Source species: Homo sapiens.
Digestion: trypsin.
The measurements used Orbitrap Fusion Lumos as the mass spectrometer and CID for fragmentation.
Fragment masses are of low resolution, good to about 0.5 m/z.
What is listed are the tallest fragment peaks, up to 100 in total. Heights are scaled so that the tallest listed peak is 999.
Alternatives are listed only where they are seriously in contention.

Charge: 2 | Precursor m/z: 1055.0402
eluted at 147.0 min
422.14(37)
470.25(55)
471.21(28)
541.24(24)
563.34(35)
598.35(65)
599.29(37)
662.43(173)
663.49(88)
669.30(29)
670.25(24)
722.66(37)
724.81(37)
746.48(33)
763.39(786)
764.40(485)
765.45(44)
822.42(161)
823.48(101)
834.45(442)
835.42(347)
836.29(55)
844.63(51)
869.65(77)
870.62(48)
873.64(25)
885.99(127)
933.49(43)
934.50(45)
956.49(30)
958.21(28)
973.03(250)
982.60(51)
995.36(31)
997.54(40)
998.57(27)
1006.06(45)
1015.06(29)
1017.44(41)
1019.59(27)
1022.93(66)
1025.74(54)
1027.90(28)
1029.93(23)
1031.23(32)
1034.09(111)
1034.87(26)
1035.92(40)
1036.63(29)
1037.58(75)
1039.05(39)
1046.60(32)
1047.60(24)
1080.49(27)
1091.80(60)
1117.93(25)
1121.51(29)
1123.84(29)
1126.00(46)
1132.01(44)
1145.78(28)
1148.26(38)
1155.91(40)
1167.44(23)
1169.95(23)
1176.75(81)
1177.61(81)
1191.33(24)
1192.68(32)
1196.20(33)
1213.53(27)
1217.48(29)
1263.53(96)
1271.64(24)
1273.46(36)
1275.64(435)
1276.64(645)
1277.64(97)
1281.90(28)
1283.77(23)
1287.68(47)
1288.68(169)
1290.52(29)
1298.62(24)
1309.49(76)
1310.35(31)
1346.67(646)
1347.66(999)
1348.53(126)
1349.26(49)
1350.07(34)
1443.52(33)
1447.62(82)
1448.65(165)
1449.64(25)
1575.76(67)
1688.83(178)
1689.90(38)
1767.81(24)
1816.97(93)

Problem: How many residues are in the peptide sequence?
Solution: Peptide length = 16 residues.

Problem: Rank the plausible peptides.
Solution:
- (+229.16)-LGYVC(+57.02)PQEVAPMLQQF, probability 0.99

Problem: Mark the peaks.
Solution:
y6	763.39
b10	1346.67
y6 isotope	764.40
y7	834.45
b9	1275.64
b4	662.43
b5	822.42
b5 isotope	823.48
b4 isotope	663.49
y12	1447.62
b8	1176.75
y11	1287.68
y8	933.49
y3	422.14
b3	563.34
a7	1019.59

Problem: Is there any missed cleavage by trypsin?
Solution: No missed sites.

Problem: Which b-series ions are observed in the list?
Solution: b3, b4, b5, b8, b9 and b10.

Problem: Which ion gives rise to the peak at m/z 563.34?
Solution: What appears at m/z 563.34 is b3, namely the first 3 residues (LGY), charge 1+.

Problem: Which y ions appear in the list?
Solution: y3, y6, y7, y8, y11 and y12.